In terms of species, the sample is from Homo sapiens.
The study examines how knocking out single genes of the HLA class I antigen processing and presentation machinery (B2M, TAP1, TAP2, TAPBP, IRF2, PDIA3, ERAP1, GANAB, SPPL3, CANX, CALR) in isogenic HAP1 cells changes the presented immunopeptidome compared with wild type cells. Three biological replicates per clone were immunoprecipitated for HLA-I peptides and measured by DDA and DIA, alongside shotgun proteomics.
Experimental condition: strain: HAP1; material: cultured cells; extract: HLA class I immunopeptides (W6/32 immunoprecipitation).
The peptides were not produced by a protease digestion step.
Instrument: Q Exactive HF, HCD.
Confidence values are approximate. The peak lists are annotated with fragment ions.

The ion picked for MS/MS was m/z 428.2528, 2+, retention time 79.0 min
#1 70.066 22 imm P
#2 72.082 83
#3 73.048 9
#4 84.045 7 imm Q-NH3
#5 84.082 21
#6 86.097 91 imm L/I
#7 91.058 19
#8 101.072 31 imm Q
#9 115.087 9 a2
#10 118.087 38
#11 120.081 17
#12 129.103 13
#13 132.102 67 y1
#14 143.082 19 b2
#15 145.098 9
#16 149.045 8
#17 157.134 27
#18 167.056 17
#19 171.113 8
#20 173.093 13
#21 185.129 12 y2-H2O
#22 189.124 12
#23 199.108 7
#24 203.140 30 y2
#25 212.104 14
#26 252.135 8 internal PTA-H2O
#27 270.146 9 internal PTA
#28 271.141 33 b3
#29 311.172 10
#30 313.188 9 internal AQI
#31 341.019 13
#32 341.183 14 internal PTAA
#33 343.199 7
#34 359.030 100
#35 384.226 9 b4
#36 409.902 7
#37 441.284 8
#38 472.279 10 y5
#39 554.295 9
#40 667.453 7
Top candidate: AAQIPTAAL [99%]
Modifications: none | Formula: C38H66N10O12 | Share of listed intensity explained: 44% | Cleavages seen: 5 of 8 | From protein: Myocardin-related transcription factor B (MRTFB, Q9ULH7) | Protein's organism: Homo sapiens | Neutral mass: 854.491 Da